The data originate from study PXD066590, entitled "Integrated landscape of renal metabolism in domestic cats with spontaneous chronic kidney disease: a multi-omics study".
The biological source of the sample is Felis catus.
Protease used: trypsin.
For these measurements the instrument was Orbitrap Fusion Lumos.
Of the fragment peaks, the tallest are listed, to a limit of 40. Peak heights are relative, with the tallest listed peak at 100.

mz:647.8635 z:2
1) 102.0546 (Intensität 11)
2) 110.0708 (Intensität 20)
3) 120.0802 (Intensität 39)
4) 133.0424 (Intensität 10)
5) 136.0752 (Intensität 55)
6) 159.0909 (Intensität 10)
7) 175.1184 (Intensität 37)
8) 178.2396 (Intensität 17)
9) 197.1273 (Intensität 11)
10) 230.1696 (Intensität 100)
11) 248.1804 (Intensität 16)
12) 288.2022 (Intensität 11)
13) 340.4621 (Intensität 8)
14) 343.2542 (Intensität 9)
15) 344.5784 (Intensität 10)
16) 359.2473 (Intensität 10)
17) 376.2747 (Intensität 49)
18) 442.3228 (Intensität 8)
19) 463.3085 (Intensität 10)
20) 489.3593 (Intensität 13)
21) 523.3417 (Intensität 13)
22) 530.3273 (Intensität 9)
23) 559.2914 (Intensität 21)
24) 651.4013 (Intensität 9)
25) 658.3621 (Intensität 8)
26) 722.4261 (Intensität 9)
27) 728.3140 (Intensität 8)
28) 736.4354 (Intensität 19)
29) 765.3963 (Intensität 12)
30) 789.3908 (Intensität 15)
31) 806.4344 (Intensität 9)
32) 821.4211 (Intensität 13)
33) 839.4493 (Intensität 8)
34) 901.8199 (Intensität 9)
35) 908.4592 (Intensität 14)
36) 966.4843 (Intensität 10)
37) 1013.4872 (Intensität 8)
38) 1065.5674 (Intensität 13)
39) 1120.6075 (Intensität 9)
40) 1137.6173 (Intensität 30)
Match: [+229.1629]-VDDVYSVLR [secure]
Molecular formula: C55[13C]4H96N13[15N]O18
Calculated monoisotopic mass: 1293.7132 Da
Matched intensity: 42%
Backbone bonds with an ion: 7 of 8
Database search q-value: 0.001
Protein match: protein-serine/threonine phosphatase (CTDSP1, A0ABI7Y1T7)
Taxon: Felis catus
Order taken from the database: none
Interpreted peaks:
tag ion 230.1696
imm. Y 136.0752
y1+ 175.1184
b3+ 559.2914
y6+ 736.4354
b6+ 908.4592
b5+ 821.4211
y2+ 288.2022
y8+ 966.4843
b8+ 1120.6075
b4+ 658.3621